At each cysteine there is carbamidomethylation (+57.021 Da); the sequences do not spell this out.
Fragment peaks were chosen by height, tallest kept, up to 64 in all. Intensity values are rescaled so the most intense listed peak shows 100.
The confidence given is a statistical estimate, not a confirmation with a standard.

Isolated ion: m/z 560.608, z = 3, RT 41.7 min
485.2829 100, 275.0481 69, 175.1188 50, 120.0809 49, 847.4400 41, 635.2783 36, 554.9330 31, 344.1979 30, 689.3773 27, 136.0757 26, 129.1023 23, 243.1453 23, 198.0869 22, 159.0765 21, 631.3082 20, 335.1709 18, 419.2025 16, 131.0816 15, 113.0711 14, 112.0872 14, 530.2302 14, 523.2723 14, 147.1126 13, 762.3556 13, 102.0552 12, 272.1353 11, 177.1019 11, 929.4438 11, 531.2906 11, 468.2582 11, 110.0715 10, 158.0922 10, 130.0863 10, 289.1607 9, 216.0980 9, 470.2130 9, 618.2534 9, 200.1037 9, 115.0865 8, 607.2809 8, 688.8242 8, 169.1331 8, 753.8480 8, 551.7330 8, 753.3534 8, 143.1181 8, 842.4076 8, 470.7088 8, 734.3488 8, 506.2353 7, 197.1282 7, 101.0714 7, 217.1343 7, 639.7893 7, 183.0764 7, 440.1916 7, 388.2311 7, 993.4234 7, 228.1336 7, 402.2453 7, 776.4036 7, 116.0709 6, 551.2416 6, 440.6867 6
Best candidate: RFDSEVSGDREVQR (confidence 0.99)
PTMs: none | Elemental formula: C68H110N24O26 | Explained intensity: 40% | Bond coverage: 10 of 13 | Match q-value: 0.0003 | Neutral mass: 1678.802 Da | Residues whose order the peaks leave open: S7-D9, V12-Q13
Peak identities: 101.07 is immonium Q, 102.06 is immonium E, 112.09 is immonium R-NH3, 120.08 is immonium F, 158.09 is y1-NH3, 175.12 is y1, 344.20 is y5++, 402.25 is y3, 419.20 is b3, 506.24 is b4, 523.27 is y9++, 531.29 is y4, 554.93 is p-NH3+++, 607.28 is a5, 618.25 is b5-NH3, 631.31 is y11++, 635.28 is b5, 639.79 is b11++, 688.82 is y12++, 734.35 is b6, 753.35 is b13++, 753.85 is y13-NH3++, 762.36 is y13++, 842.41 is y7-NH3, 929.44 is y8-NH3, 993.42 is b9

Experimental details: The sample was prepared from Arabidopsis thaliana. Conditions of this sample: genotype: FER-GFP transgenic; treatment: FER-GFP pull-down. Protease for the digest: trypsin. The mass spectrometer used was Q Exactive Plus, with HCD as the fragmentation method.